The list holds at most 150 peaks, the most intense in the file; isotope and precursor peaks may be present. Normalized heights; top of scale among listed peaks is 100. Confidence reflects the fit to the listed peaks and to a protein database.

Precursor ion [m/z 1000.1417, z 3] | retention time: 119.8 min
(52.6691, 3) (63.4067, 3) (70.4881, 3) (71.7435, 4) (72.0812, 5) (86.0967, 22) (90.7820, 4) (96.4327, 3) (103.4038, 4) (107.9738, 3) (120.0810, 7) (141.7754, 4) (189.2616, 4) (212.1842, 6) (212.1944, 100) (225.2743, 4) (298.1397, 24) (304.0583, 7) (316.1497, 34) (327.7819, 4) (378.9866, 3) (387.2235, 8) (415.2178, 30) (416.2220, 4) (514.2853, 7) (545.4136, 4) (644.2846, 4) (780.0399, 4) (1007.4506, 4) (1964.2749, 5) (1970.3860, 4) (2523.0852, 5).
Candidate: DSLVVDGLFDVYNKFPMGNC[Carbamidomethyl]AEHTAAK
ID confidence: tentative
Explained peaks: 316.15 (b3+), 415.22 (b4+), 514.29 (b5+), 298.14 (b3-H2O+), 387.22 (a4+), 72.08 (immonium V), 86.10 (immonium L/I), 120.08 (immonium F), 416.22 (b4+ 13C)

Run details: Organism of origin: Cryptococcus neoformans VNI. Sample conditions: strain: clinical isolate 2807 (VNI); material: cytoplasmic protein extract of yeast cells; medium: minimal medium. Digestion of the proteins employed trypsin. Acquisition instrument: Q Exactive HF.